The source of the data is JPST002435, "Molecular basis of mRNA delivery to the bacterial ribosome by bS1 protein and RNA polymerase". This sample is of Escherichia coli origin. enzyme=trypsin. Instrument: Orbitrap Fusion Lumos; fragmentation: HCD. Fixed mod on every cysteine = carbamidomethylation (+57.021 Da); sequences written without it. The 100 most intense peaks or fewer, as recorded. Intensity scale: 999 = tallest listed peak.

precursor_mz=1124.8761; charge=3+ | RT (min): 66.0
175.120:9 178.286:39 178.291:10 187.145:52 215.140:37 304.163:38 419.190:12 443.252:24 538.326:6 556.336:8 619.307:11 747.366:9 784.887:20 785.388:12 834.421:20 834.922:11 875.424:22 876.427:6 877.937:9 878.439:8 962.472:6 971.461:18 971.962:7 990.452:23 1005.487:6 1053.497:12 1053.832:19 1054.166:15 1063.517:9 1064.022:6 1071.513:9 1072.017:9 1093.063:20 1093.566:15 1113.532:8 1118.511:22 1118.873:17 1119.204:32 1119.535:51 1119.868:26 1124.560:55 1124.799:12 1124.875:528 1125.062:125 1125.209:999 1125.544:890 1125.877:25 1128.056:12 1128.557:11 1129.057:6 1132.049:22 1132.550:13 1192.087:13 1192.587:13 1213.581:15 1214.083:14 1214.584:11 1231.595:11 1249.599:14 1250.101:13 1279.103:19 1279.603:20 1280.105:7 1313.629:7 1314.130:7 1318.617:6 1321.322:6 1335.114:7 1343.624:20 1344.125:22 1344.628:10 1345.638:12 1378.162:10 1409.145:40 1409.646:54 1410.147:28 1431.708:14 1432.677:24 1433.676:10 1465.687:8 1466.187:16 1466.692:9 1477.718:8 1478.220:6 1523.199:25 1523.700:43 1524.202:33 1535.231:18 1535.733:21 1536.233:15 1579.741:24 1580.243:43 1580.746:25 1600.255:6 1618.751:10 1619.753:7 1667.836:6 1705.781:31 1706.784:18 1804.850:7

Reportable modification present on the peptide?
Modifications to report: none.

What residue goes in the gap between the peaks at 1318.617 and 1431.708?
Spacing 113.091 -> leucine or isoleucine (L/I), residue mass 113.084.

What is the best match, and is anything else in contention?
TIIDIMEMYHALHVSWSNLQDQQSIDER
Probability: 99%

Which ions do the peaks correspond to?
175.12: y1 | 187.15: a2 | 215.14: b2 | 304.16: y2 | 419.19: y3 | 443.25: b4 | 538.33: b5-H2O | 556.34: b5 | 619.31: y5 | 747.37: y6 | 784.89: b13++ | 785.39: b13++ isotope | 834.42: b14++ | 834.92: b14++ isotope | 875.42: y7 | 876.43: y7 isotope | 877.94: b15++ | 878.44: b15++ isotope | 971.46: y16++ | 971.96: y16++ isotope | 990.45: y8 | 1005.49: b17-H2O++ | 1053.50: y26+++ | 1053.83: y26+++ isotope | 1054.17: y26+++ 2nd isotope | 1063.52: y18++ | 1064.02: y18++ isotope | 1071.51: b18++ | 1072.02: b18++ isotope | 1118.51: y9 | 1118.87: prec-H2O+++ | 1119.20: prec-H2O+++ isotope | 1119.54: prec-H2O+++ 2nd isotope | 1119.87: prec-H2O+++ 3rd isotope | 1124.88: prec+++ | 1125.21: prec+++ isotope | 1125.54: prec+++ 2nd isotope | 1125.88: prec+++ 3rd isotope | 1128.06: b19++ | 1128.56: b19++ isotope | 1129.06: b19++ 2nd isotope | 1132.05: y19++ | 1132.55: y19++ isotope | 1192.09: b20++ | 1192.59: b20++ isotope | 1213.58: y20++ | 1214.08: y20++ isotope | 1214.58: y20++ 2nd isotope | 1231.60: y10 | 1249.60: b21++ | 1250.10: b21++ isotope | 1279.10: y21++ | 1279.60: y21++ isotope | 1280.11: y21++ 2nd isotope | 1313.63: b22++ | 1314.13: b22++ isotope | 1318.62: b11 | 1343.62: y22++ | 1344.13: y22++ isotope | 1344.63: y22++ 2nd isotope | 1345.64: y11 | 1409.15: y23++ | 1409.65: y23++ isotope | 1410.15: y23++ 2nd isotope | 1431.71: b12 | 1432.68: y12 | 1433.68: y12 isotope | 1465.69: y24++ | 1466.19: y24++ isotope | 1466.69: y24++ 2nd isotope | 1477.72: b25++ | 1478.22: b25++ isotope | 1523.20: y25++ | 1523.70: y25++ isotope | 1524.20: y25++ 2nd isotope | 1535.23: b26++ | 1535.73: b26++ isotope | 1536.23: b26++ 2nd isotope | 1579.74: y26++ | 1580.24: y26++ isotope | 1580.75: y26++ 2nd isotope | 1618.75: y13 | 1619.75: y13 isotope | 1667.84: b14 | 1705.78: y14 | 1706.78: y14 isotope | 1804.85: y15